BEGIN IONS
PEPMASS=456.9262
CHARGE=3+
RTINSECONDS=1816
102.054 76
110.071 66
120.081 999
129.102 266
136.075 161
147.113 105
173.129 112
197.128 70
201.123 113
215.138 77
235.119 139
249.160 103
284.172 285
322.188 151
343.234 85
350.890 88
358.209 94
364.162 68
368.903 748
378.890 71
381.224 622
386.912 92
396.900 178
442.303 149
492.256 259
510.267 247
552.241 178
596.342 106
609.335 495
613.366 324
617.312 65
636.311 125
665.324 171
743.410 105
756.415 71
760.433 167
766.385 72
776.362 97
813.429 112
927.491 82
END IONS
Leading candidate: KLTVNGFVEPHK
How sure: 0.99
Mods: none
Elemental formula: C63H101N17O17
Theoretical neutral mass: 1367.7561 Da
Bond coverage: 9 of 11
Source protein: Importin-11 (IPO11, Q9UI26)
Residues: 220-231
Organism: Homo sapiens
Observed mass: 1367.757 Da
Order not fixed by the main ion series: K1-T3
Assignments:
102.05  immonium E
110.07  immonium H
120.08  immonium F
129.10  y1-H2O
147.11  y1
173.13  int(TV-CO)
197.13  int(LT-H2O)
201.12  int(TV)
215.14  int(LT)
235.12  int(PH)
284.17  y2
343.23  b3
364.16  int(EPH)
381.22  y3
442.30  b4
492.26  y4-H2O
510.27  y4
596.34  b6-NH3
609.34  y5
613.37  b6
743.41  b7-NH3
760.43  b7
813.43  y7

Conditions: This sample is of Homo sapiens origin. The proteins underwent trypsin digestion. The technique used to fragment the peptides was HCD.